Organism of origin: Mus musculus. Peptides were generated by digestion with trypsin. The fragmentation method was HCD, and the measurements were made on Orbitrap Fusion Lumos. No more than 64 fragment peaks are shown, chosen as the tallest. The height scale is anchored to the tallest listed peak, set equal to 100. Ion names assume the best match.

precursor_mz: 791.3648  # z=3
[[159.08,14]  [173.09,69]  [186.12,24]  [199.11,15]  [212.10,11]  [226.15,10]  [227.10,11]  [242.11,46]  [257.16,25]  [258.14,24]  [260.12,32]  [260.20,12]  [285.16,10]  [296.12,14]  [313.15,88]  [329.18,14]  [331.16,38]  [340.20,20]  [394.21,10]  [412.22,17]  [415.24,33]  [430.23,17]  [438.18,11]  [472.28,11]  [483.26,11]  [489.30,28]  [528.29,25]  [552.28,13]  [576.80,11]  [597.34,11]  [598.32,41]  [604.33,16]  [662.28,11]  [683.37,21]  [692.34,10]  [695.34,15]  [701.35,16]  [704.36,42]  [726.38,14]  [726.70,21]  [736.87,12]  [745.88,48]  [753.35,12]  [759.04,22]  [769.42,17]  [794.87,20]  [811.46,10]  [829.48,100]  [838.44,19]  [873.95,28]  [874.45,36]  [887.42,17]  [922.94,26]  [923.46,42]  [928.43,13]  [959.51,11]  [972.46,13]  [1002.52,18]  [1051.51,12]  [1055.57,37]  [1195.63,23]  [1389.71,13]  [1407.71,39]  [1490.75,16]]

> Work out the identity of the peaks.
260.20 → y2
489.30 → y4
604.33 → y5
829.48 → y7
415.24 → y7 2+
1055.57 → y9
528.29 → y9 2+
753.35 → y13 2+
173.09 → b2
260.12 → b3
331.16 → b4
430.23 → b5
472.28 → y4-NH3
811.46 → y7-H2O
1195.63 → y11-H3PO4
598.32 → y11-H3PO4 2+
1407.71 → y13-H3PO4
704.36 → y13-H3PO4 2+
794.87 → y14-H3PO4 2+
887.42 → y16-H3PO4 2+
922.94 → y17-H3PO4 2+
1051.51 → y20-H3PO4 2+
242.11 → b3-H2O
313.15 → b4-H2O
412.22 → b5-H2O
483.26 → b6-H2O
769.42 → b9-H3PO4
159.08 → internal AS
186.12 → internal GK
199.11 → internal PE-CO
226.15 → internal PK
227.10 → internal PE
257.16 → internal AGK
258.14 → internal SAV
329.18 → internal ASAV
438.18 → internal AGKT[+79.9663]
683.37 → internal PKDQTL

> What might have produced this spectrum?
TASAVAGKT[+79.9663]PDAS[+79.9663]PEPKDQTLK
How sure: 99%